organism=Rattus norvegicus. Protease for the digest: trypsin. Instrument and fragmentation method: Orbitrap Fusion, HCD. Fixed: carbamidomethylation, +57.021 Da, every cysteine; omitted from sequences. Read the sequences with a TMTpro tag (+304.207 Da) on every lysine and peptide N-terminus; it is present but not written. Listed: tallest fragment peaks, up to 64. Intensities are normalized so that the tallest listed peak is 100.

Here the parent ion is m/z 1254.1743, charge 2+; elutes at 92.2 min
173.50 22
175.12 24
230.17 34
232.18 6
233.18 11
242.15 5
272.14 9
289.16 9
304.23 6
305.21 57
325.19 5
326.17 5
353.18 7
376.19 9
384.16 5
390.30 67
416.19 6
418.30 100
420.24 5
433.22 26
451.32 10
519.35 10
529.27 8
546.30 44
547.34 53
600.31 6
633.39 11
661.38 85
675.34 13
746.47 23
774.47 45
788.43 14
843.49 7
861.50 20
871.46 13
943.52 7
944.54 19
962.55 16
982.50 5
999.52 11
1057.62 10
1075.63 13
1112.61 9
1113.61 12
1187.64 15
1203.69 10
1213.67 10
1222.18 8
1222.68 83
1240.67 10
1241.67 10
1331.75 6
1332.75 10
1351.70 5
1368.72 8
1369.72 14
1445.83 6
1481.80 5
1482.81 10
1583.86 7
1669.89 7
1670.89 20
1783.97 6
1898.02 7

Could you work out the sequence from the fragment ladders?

Since the precursor at m/z 1254.1743 has charge 2+, its neutral mass is 2506.334 Da.

In the y series, reading runs from the C-terminus and begins at water plus a proton (19.018):
y1 175.12: +156.10 = R
y2 289.16: +114.04 = N
y3 376.19: +87.03 = S
y4 433.22: +57.03 = G
y5 546.30: +113.08 = L/I
y6 675.34: +129.04 = E
y7 788.43: +113.09 = L/I
From the final y ion to the full peptide (MH+): 1718.91 = a stretch that the mass alone does not identify

Reading the b ions from the N-terminus, with a proton (1.007) as the start:
b1 418.30: +417.29 = L/I with the terminal +304.21
b2 547.34: +129.04 = E
b3 661.38: +114.04 = N
b4 774.47: +113.09 = L/I
b5 861.50: +87.03 = S
b6 962.55: +101.05 = T
b7 1075.63: +113.08 = L/I
b8 1203.69: +128.06 = Q
b9 1331.75: +128.06 = Q

b 1331.75 plus y 788.43 differs from the neutral mass plus two protons by 388.17 = a stretch that the mass alone does not identify

The steps fix LENLSTLQQ<388.17>LELGSNR, where a mass stands for residues that they leave open. Leu and Ile weigh the same, so both are written L.

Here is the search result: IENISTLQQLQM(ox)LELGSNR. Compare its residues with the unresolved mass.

388.17 Da is LQM(ox), whose residues add up to 388.178.
The whole peptide comes to 2506.339 Da, against 2506.334 measured.

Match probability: 99%
Annotated peaks:
175.12,y1
289.16,y2
376.19,y3
433.22,y4
546.30,y5
675.34,y6
788.43,y7
418.30,b1
547.34,b2
661.38,b3
774.47,b4
861.50,b5
962.55,b6
1075.63,b7
1203.69,b8
1331.75,b9
272.14,y2-NH3
416.19,y4-NH3
529.27,y5-NH3
871.46,y8-CH4SO
999.52,y9-CH4SO
1112.61,y10-CH4SO
1240.67,y11-CH4SO
1368.72,y12-CH4SO
1481.80,y13-CH4SO
1669.89,y15-CH4SO
843.49,b5-H2O
944.54,b6-H2O
1057.62,b7-H2O
390.30,a1
519.35,a2
633.39,a3
746.47,a4
1222.18,p-CH4SO++
242.15,internal-LQ
305.21,tag ion
1113.61,y10-CH4SO M+1
1241.67,y11-CH4SO M+1
1332.75,b9 M+1